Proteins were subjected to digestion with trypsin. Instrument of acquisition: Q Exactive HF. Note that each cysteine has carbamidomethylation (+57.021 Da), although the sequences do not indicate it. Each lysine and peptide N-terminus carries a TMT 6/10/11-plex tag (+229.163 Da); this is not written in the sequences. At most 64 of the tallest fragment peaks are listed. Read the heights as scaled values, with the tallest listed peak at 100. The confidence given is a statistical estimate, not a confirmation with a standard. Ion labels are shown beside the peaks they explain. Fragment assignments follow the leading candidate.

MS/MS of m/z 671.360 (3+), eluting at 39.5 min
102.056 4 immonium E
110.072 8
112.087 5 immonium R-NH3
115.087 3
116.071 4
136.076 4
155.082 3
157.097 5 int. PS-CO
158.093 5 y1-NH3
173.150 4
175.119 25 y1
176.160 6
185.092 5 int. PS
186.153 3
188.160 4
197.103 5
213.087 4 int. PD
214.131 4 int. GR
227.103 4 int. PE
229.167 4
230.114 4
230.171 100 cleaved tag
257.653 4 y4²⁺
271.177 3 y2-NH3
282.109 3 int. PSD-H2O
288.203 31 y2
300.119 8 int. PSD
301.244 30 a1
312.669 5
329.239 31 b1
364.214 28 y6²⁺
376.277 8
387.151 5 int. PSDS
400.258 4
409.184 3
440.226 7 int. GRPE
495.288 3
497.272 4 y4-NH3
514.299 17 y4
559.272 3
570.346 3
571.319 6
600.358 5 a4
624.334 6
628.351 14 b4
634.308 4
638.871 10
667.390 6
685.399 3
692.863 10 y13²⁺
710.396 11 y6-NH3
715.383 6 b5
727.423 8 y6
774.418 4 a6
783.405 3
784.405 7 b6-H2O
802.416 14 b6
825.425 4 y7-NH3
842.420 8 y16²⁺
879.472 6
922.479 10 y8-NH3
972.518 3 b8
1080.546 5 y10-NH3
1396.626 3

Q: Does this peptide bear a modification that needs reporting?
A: No reportable modification.

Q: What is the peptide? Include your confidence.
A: VPSDSSLGTPDGRPELR (99%)